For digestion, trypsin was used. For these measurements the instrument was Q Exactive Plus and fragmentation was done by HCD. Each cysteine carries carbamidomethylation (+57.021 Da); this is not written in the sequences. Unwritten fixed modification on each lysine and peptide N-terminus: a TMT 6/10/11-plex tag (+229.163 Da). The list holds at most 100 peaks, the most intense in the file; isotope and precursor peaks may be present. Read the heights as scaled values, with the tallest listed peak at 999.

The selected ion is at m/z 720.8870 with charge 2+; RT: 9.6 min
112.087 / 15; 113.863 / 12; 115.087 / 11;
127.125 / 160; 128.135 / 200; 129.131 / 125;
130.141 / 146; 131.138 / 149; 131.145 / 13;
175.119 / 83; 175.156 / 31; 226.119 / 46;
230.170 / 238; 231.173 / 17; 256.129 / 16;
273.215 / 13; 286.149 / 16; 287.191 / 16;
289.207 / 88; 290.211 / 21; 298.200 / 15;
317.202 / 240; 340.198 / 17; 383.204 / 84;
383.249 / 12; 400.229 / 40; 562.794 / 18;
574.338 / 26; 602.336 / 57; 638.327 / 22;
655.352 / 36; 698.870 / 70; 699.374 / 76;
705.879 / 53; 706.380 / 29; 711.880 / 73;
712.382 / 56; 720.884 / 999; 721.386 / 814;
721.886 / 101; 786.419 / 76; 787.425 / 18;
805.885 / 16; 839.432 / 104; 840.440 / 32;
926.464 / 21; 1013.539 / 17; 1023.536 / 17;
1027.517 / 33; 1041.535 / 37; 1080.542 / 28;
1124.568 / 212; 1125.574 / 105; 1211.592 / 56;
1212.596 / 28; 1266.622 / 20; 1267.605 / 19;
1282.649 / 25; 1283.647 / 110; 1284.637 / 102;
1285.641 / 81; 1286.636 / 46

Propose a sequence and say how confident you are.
{"SPTSPSPGTPQR": "99%"}

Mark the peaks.
precursor²⁺ 720.884
precursor²⁺ 13C 721.386
b1 317.202
cleaved tag 230.170
y11 1124.568
reporter ion 128.135
reporter ion 127.125
reporter ion 131.138
reporter ion 130.141
reporter ion 129.131
y11 13C 1125.574
y8 839.432
precursor²⁺ 13C2 721.886
a1 289.207
y3-NH3 383.204
y1 175.119
b5 699.374
b6 786.419
precursor-H2O²⁺ 711.880
b4 602.336
precursor-H2O²⁺ 13C 712.382
PQ internal 226.119
y3 400.229
b9 1041.535
y6 655.352
y10 1027.517
y8 13C 840.440
a4 574.338
y6-NH3 638.327
a1 13C 290.211
y9 926.464
b6 13C 787.425
y11²⁺ 562.794
b9-H2O 1023.536
a9 1013.539
cleaved tag 13C 231.173
PGT internal 256.129
y2-NH3 286.149
immonium R-NH3 112.087
reporter ion 131.145

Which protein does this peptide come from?
ubiquitinyl hydrolase 1 (A0A8V1ALD4), residues 570 to 581 (shared; other genes: 1).

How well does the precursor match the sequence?
The calculated m/z is 720.8858, so the error is +1.6 ppm.

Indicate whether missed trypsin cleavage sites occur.
No missed sites.

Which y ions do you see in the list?
y1, y3, y6, y8, y9, y10 and y11.